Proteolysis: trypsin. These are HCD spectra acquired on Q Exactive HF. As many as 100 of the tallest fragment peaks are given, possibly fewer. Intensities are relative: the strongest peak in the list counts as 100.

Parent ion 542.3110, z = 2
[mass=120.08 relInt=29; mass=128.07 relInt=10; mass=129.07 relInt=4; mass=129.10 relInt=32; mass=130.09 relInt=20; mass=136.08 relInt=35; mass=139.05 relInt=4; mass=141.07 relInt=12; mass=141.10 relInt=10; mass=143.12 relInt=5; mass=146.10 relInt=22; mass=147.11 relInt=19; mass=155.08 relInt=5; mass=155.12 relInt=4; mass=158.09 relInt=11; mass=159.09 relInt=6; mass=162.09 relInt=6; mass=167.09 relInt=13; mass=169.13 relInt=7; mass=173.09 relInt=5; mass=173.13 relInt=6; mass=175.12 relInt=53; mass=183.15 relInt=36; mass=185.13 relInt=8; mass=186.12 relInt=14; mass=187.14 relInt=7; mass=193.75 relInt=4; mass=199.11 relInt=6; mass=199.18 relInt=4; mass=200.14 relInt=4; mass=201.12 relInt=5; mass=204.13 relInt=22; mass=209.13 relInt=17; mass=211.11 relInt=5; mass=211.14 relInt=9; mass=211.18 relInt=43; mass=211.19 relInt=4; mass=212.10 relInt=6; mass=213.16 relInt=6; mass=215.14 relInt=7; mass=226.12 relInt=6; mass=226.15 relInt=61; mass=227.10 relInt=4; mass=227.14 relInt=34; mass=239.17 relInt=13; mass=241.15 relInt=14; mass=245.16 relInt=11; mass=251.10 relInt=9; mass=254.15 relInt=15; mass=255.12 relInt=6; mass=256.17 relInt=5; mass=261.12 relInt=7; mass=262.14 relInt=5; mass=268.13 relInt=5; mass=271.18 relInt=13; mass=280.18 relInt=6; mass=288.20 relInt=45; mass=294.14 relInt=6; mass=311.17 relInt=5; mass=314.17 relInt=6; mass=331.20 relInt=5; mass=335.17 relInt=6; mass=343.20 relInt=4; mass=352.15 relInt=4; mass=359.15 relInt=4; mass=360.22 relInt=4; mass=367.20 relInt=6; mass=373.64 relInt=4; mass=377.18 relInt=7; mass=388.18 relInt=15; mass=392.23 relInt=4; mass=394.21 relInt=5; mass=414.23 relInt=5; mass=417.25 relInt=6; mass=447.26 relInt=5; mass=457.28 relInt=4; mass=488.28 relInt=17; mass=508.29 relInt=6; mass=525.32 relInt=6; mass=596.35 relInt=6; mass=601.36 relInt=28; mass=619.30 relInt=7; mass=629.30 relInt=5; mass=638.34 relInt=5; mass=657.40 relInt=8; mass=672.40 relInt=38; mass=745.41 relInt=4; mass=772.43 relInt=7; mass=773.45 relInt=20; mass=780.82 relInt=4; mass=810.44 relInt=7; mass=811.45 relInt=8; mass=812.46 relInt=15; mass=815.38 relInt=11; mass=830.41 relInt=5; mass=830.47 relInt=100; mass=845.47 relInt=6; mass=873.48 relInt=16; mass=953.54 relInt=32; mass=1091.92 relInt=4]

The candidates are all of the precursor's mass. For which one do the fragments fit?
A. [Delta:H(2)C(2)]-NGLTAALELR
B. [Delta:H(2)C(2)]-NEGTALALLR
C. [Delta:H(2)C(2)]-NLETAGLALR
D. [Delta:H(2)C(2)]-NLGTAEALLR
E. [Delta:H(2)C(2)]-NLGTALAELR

Candidate E, [Delta:H(2)C(2)]-NLGTALAELR. b and y ions matched in the spectrum: 8 for A, 3 for B, 5 for C, 9 for D and 11 for E.

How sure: probable, 85%
Annotated peaks: b1 141.07; y1-NH3 158.09; y1 175.12; a2 226.15; b2 254.15; int(ALA) 256.17; y2-NH3 271.18; y2 288.20; b3-NH3 294.14; b3 311.17; int(LAE) 314.17; int(LGTA) 343.20; b4-H2O 394.21; y3 417.25; y4 488.28; y5 601.36; y6 672.40; y7 773.45; y8-H2O 812.46; y8 830.47